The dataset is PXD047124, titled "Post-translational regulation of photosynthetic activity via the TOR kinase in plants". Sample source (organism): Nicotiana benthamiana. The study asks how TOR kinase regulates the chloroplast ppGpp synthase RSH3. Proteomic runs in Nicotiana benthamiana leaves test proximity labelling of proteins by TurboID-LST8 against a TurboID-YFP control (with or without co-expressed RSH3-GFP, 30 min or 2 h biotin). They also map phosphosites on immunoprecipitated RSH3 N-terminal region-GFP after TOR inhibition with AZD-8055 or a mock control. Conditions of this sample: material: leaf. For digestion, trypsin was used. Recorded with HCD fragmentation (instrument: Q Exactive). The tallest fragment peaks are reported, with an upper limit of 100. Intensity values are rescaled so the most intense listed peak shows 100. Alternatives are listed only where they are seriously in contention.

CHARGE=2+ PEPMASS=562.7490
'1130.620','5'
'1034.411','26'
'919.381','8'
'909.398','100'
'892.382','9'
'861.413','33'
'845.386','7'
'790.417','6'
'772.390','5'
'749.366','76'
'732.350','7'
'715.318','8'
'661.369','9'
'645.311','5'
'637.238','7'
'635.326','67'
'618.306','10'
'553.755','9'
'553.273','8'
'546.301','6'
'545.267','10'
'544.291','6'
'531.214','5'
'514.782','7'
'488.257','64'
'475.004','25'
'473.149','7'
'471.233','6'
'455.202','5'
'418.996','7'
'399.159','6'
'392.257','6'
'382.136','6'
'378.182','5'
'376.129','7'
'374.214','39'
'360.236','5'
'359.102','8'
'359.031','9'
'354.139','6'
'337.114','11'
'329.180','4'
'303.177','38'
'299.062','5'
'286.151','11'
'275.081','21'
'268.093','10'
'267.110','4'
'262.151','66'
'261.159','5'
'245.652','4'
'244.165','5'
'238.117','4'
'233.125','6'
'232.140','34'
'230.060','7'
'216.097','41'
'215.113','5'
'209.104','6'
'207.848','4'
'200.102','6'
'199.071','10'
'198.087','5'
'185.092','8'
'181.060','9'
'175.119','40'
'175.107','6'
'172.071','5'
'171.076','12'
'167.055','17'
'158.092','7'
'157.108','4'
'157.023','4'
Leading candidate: TNC(cam)NFNAAGR, probability 0.99
Molecular formula: C44H69N17O16S | Calculated monoisotopic mass: 1123.4829 Da | Explained intensity: 57% | Bond coverage: 8 of 9 | Precursor neutral mass: 1123.483 Da | Order not fixed by the main ion series: T1-N2
Ions assigned:
157.108	y1-18
158.092	y1-17
175.119	y1
198.087	b2-18
199.071	b2-17
200.102	internal AAG
215.113	y2-17
216.097	b2
232.140	y2
275.081	internal NC(cam)
286.151	y3-17
303.177	y3
359.102	b3-17
374.214	y4
376.129	b3
455.202	y8^2+
471.233	y5-17
473.149	b4-17
488.257	y5
635.326	y6
637.238	b5
749.366	y7
909.398	y8